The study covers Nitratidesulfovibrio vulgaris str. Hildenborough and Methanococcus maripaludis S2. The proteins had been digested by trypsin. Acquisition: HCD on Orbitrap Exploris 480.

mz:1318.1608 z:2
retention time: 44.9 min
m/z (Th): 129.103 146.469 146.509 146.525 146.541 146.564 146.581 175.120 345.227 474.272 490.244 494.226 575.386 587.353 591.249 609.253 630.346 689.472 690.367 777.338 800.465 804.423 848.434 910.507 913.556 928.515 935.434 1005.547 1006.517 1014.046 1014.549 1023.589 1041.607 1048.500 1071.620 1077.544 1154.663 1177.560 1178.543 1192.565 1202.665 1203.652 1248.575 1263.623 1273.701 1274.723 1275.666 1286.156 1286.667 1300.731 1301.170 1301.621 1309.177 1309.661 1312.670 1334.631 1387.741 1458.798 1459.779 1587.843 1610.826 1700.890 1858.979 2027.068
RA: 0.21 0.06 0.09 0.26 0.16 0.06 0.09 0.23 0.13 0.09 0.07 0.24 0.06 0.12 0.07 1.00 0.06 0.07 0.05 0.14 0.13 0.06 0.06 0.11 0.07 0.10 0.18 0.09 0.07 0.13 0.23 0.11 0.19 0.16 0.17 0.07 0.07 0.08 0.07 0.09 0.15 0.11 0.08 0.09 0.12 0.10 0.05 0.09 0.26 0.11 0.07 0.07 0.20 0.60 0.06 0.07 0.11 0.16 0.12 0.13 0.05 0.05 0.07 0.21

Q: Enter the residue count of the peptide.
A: Length: 25 residues.

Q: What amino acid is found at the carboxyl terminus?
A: Arginine (R).

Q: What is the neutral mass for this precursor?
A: 2634.307 Da [(m/z − 1.00728) × 2].

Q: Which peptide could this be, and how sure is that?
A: KSYDDPAGTIEANAMGTLNVLEAVR
Est. probability: 99%

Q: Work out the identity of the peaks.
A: 175.12 is y1, 345.23 is y3, 474.27 is y4, 494.23 is b4, 587.35 is y5, 591.25 is b5-H2O, 609.25 is b5, 777.34 is b7, 800.47 is y7, 913.56 is y8, 1014.05 is y20++, 1014.55 is y20++ isotope, 1048.50 is b10, 1071.62 is y10, 1202.67 is y11, 1248.58 is b12, 1273.70 is y12, 1309.66 is prec-NH3++, 1387.74 is y13, 1458.80 is y14, 1587.84 is y15, 1700.89 is y16, 1858.98 is y18, 2027.07 is y20

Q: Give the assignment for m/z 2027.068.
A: The signal at m/z 2027.068 corresponds to y20, namely the last 20 residues (PAGTIEANAMGTLNVLEAVR), charge 1+.